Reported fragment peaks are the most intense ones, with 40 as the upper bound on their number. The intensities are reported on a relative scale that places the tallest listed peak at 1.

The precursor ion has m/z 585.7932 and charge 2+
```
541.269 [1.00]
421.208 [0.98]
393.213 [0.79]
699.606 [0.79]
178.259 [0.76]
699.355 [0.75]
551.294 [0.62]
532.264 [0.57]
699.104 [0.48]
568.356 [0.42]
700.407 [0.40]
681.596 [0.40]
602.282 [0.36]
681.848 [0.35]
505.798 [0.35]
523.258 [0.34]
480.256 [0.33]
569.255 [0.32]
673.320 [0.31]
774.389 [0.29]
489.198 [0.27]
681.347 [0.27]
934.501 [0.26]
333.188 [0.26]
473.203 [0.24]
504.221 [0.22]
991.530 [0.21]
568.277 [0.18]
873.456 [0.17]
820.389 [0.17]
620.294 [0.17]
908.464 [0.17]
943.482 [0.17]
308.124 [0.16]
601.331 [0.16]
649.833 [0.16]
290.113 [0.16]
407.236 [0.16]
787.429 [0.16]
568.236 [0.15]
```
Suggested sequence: EVYDIAFSRA [0.90]
Elemental formula: C53H79N13O17; Error: +0.1 ppm; Bond coverage: 4 of 9; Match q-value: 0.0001; From protein: DDB1- and CUL4-associated factor 7 (DCAF7, P61962); Protein positions: 176-185; Observed mass: 1169.572 Da; Residues whose order the peaks leave open: E1-I5, S8-R9
Matched peaks:
b9(2+) 541.269
y5 551.294
b9-H2O(2+) 532.264
b5-H2O 602.282
y4 480.256
b6-H2O 673.320
b4-H2O 489.198
y3 333.188
b7-H2O 820.389
b5 620.294

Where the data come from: organism=Homo sapiens. Experimental condition: material: brain tumor tissue; clinical group: medulloblastoma; extract: HLA class I immunoprecipitation (W6/32). The peptides were analyzed without enzymatic digestion. MS/MS on Orbitrap Fusion Lumos, fragmentation by CID.